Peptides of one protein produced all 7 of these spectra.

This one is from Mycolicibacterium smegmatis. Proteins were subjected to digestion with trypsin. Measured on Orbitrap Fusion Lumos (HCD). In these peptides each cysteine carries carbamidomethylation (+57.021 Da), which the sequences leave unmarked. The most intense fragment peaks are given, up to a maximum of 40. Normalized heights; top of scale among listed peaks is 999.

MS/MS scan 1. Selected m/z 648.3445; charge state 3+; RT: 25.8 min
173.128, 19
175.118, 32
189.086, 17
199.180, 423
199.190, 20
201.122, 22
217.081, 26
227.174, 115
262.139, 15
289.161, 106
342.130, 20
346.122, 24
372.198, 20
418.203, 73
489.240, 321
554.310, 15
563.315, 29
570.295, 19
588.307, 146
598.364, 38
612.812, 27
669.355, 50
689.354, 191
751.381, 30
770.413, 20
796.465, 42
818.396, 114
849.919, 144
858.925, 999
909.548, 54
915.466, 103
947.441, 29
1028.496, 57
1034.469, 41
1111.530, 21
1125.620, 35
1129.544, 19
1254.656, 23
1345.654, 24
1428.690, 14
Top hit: LISQRPTLSEETVAENR
Certainty: 99%
Close rivals: none
Matched peaks:
  175.118 y1
  289.161 y2
  418.203 y3
  489.240 y4
  588.307 y5
  689.354 y6
  818.396 y7
  947.441 y8
  1034.469 y9
  1345.654 y12
  751.381 y13^2
  858.925 y15^2
  915.466 y16^2
  227.174 b2
  598.364 b5
  796.465 b7
  909.548 b8
  1125.620 b10
  563.315 b10^2
  1254.656 b11
  570.295 y5-H2O
  1129.544 y10-H2O
  849.919 y15-H2O^2
  554.310 b10-H2O^2
  669.355 b12-H2O^2
  199.180 a2
  173.128 IS-CO internal
  189.086 SE-CO internal
  201.122 IS internal
  217.081 SE internal
  346.122 SEE internal
  372.198 SQR internal

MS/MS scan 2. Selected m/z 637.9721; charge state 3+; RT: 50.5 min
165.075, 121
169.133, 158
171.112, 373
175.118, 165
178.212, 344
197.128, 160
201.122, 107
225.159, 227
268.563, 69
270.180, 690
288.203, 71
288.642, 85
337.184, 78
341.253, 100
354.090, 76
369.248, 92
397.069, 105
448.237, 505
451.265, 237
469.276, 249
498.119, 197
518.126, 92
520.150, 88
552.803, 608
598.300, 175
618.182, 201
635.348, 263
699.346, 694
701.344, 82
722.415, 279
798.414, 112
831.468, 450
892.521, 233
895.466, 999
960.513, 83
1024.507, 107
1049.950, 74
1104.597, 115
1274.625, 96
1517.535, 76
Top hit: GLVVSSDDDEPVTM[Oxidation]YLR
Certainty: 99%
Close rivals: none
Matched peaks:
  175.118 y1
  288.203 y2
  451.265 y3
  598.300 y4
  699.346 y5
  798.414 y6
  895.466 y7
  448.237 y7^2
  1024.507 y8
  171.112 b2
  270.180 b3
  369.248 b4
  635.348 y5-CH4SO
  831.468 y7-CH4SO
  960.513 y8-CH4SO
  341.253 a4
  169.133 PV-CO internal
  197.128 PV internal
  201.122 VT internal

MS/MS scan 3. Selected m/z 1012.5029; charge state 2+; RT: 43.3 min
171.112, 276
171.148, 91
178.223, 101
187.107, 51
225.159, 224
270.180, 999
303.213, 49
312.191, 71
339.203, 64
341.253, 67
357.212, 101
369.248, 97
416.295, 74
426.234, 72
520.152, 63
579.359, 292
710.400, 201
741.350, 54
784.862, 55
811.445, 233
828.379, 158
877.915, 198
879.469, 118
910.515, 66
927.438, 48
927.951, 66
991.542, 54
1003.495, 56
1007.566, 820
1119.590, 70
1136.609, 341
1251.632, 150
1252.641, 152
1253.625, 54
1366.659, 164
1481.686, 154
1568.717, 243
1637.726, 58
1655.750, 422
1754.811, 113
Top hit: GLVVSSDDDEPVTMYLRK
Certainty: 99%
Close rivals: none
Matched peaks:
  303.213 y2
  416.295 y3
  579.359 y4
  710.400 y5
  811.445 y6
  910.515 y7
  1007.566 y8
  1136.609 y9
  1251.632 y10
  1366.659 y11
  1481.686 y12
  741.350 y12^2
  1568.717 y13
  784.862 y13^2
  1655.750 y14
  828.379 y14^2
  1754.811 y15
  877.915 y15^2
  927.438 y16^2
  171.112 b2
  270.180 b3
  369.248 b4
  1119.590 y9-NH3
  1637.726 y14-H2O
  341.253 a4
  1003.495 prec-H2O^2
  187.107 VS internal
  1252.641 y10 M+1

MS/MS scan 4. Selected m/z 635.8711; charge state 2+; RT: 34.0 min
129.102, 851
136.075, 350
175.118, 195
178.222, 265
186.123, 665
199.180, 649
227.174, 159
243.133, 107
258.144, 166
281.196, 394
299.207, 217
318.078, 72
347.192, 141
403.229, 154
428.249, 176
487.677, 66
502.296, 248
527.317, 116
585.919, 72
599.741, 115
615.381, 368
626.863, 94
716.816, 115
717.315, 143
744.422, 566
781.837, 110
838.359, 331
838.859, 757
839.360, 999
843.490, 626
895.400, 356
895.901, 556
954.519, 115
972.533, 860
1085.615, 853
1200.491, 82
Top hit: GKLEVELVVER
Certainty: 99%
Close rivals: none
Matched peaks:
  175.118 y1
  403.229 y3
  502.296 y4
  615.381 y5
  744.422 y6
  843.490 y7
  972.533 y8
  1085.615 y9
  186.123 b2
  299.207 b3
  428.249 b4
  527.317 b5
  954.519 y8-H2O
  281.196 b3-H2O
  626.863 prec-H2O^2
  243.133 LE internal

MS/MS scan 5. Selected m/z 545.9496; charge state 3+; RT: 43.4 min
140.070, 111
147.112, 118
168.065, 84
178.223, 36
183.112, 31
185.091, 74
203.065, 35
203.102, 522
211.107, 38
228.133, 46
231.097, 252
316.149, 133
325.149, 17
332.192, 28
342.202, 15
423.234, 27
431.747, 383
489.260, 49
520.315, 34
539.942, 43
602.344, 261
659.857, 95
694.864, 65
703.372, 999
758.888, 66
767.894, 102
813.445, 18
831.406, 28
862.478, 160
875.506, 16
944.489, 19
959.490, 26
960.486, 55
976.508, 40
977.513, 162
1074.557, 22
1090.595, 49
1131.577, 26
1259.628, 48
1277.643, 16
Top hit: TESDLLDIRNFGQK
Certainty: 99%
Close rivals: none
Matched peaks:
  147.112 y1
  332.192 y3
  862.478 y7
  431.747 y7^2
  977.513 y8
  489.260 y8^2
  1090.595 y9
  602.344 y10^2
  659.857 y11^2
  703.372 y12^2
  767.894 y13^2
  231.097 b2
  423.234 y7-NH3^2
  960.486 y8-NH3
  694.864 y12-NH3^2
  758.888 y13-H2O^2
  203.102 a2
  539.942 prec-H2O^3
  203.065 SD internal
  316.149 SDL internal
  342.202 DLL internal

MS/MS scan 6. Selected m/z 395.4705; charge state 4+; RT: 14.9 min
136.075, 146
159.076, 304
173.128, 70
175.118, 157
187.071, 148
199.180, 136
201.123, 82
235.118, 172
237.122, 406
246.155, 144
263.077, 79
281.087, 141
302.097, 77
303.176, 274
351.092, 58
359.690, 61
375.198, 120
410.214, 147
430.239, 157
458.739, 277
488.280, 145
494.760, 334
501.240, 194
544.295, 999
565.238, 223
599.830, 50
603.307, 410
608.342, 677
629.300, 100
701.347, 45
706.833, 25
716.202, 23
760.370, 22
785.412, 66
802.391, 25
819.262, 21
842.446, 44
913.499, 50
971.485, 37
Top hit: VTYKVEATRVEQR
Certainty: 99%
Close rivals: none
Matched peaks:
  175.118 y1
  303.176 y2
  430.239 y7^2
  494.760 y8^2
  544.295 y9^2
  608.342 y10^2
  201.123 b2
  842.446 y7-NH3
  971.485 y8-NH3
  599.830 y10-NH3^2
  173.128 a2
  136.075 imm(Y)

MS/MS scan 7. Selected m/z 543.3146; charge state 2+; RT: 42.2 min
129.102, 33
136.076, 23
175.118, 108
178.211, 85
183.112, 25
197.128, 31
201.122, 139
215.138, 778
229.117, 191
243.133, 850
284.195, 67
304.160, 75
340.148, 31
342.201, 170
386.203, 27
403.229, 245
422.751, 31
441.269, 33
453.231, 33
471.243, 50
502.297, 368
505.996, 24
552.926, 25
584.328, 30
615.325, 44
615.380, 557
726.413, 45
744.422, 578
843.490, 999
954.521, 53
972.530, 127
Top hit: LEVELVVER
Certainty: 99%
Close rivals: none
Matched peaks:
  175.118 y1
  304.160 y2
  403.229 y3
  502.297 y4
  615.380 y5
  744.422 y6
  843.490 y7
  972.530 y8
  243.133 b2
  342.201 b3
  471.243 b4
  584.328 b5
  386.203 y3-NH3
  726.413 y6-H2O
  954.521 y8-H2O
  453.231 b4-H2O
  215.138 a2
  201.122 EV-CO internal
  229.117 EV internal
  441.269 VELV internal

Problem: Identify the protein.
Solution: DNA-directed RNA polymerase subunit alpha (rpoA, A0QSL8).

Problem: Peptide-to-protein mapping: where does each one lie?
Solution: LISQRPTLSEETVAENR (2-18), GLVVSSDDDEPVTMYLR (82-98), GLVVSSDDDEPVTMYLRK (82-99), GKLEVELVVER (132-142), LEVELVVER (134-142), VTYKVEATRVEQR (174-186), TESDLLDIRNFGQK (279-292).

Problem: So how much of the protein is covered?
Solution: 73 of 350 amino acid residues (21%).